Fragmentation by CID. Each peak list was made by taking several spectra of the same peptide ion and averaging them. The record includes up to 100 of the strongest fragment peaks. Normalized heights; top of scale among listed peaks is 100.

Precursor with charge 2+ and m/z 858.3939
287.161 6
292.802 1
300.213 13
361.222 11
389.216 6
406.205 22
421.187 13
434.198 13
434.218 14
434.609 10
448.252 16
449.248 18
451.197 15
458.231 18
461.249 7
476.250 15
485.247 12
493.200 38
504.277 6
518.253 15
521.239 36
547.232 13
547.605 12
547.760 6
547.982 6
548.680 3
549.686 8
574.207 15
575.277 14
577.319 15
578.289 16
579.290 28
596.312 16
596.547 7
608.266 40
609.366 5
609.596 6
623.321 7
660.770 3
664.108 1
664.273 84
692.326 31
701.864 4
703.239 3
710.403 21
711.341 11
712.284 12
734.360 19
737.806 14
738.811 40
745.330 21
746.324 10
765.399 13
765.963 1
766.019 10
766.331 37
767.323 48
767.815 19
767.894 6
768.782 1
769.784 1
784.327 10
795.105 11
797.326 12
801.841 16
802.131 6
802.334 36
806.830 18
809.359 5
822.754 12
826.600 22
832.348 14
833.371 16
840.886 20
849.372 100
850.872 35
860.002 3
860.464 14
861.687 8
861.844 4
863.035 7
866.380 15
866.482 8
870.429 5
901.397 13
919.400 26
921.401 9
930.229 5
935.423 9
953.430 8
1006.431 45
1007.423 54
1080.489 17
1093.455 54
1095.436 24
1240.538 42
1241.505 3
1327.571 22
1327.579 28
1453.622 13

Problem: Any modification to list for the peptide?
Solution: None to report.

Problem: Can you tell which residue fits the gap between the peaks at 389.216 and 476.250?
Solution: A gap of 87.034 fits serine (S), residue mass 87.032.

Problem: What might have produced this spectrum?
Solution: {"LAGFSFSSSSHSSMQR": "99%"}

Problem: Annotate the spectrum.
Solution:
- y3, 434.218
- y4, 521.239
- y5, 608.266
- y6, 745.330
- y7, 832.348
- y8, 919.400
- y9, 1006.431
- y10, 1093.455
- y10^2+, 547.232
- y11, 1240.538
- y12, 1327.571
- y12^2+, 664.273
- y13^2+, 737.806
- y14^2+, 766.331
- y15^2+, 801.841
- b4, 389.216
- b5, 476.250
- b6, 623.321
- y8-H2O, 901.397
- y8-H2O^2+, 451.197
- b5-H2O, 458.231
- b7-H2O, 692.326
- b9-H2O, 866.380
- b10-H2O, 953.430
- a4, 361.222
- a5, 448.252
- prec-H2O^2+, 849.372
- y6 isotope, 746.324
- y9 isotope, 1007.423

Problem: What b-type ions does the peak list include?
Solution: b4, b5 and b6.

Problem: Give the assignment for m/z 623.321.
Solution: The peak at m/z 623.321 is the ion b6, which here means the first 6 residues (LAGFSF), charge 1+.

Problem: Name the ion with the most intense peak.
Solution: It is prec-H2O^2+ at m/z 849.372: the whole peptide after loss of water.